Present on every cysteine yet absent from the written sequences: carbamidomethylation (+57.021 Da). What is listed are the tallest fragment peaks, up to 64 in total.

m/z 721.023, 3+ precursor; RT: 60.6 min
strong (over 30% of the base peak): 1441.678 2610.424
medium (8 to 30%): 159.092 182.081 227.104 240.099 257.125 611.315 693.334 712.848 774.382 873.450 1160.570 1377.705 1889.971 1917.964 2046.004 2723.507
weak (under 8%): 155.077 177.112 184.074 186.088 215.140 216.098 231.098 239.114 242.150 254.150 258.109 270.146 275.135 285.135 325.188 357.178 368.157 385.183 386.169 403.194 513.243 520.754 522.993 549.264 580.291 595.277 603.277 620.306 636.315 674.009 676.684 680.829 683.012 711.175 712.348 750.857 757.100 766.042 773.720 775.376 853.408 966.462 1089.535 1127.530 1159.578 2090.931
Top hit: GPVASAQYVSQAEASALQQQQ (fairly confident, 90%)
Chemical formula: C91H145N27O34
Cleavages seen: 8 of 20
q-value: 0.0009
Source protein: Leukocyte receptor cluster member 8 (LENG8, Q96PV6)
Measured neutral mass: 2160.047 Da
Matched peaks: 254.150: b3 | 257.125: y2-H2O | 258.109: y2-NH3 | 275.135: y2 | 325.188: b4 | 385.183: y3-H2O | 386.169: y3-NH3 | 403.194: y3 | 513.243: y4-H2O | 611.315: b7 | 774.382: b8 | 873.450: b9 | 1159.578: b12

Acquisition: Sample origin: Homo sapiens. The experiment did not involve protease digestion of the sample. Instrument of acquisition: Q Exactive HF.